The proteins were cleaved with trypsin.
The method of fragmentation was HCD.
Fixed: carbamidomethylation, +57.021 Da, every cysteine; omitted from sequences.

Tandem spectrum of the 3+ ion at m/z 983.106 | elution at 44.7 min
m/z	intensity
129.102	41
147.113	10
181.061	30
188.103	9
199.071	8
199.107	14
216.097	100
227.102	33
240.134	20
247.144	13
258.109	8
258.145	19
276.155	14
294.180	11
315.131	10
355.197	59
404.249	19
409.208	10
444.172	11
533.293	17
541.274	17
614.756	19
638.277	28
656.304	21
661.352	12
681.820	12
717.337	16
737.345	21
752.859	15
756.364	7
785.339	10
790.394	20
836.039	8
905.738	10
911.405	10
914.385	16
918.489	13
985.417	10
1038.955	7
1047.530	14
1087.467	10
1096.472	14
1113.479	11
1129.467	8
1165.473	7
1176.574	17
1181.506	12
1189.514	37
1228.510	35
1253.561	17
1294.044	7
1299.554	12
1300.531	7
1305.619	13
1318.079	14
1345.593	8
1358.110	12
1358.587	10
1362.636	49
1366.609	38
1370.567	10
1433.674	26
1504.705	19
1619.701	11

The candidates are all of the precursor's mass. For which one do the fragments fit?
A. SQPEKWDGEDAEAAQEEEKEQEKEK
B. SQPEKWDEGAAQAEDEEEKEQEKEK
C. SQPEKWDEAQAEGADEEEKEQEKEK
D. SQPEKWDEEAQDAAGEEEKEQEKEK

Best fit: D
Matched b and y ions stand at 22 for A, 18 for B, 18 for C and 25 for D.

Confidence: firm
Peak annotations:
* 129.102 = y1-H2O
* 147.113 = y1
* 188.103 = a2
* 199.071 = b2-NH3
* 199.107 = int PE-CO
* 216.097 = b2
* 227.102 = int PE
* 258.109 = int EQ
* 258.145 = y2-H2O
* 276.155 = y2
* 315.131 = int AQD
* 355.197 = int PEK
* 404.249 = y3
* 444.172 = int EAQD
* 533.293 = y4
* 541.274 = int PEKW
* 656.304 = int PEKWD
* 661.352 = y5
* 681.820 = y11²⁺
* 717.337 = y12²⁺
* 752.859 = y13²⁺
* 756.364 = b6
* 785.339 = int PEKWDE
* 790.394 = y6
* 911.405 = y23³⁺
* 918.489 = y7
* 1038.955 = y18²⁺
* 1047.530 = y8
* 1087.467 = y19-H2O²⁺
* 1096.472 = y19²⁺
* 1129.467 = b9
* 1176.574 = y9
* 1189.514 = y20²⁺
* 1253.561 = y21²⁺
* 1305.619 = y10
* 1318.079 = y22²⁺
* 1362.636 = y11
* 1366.609 = y23²⁺
* 1433.674 = y12
* 1504.705 = y13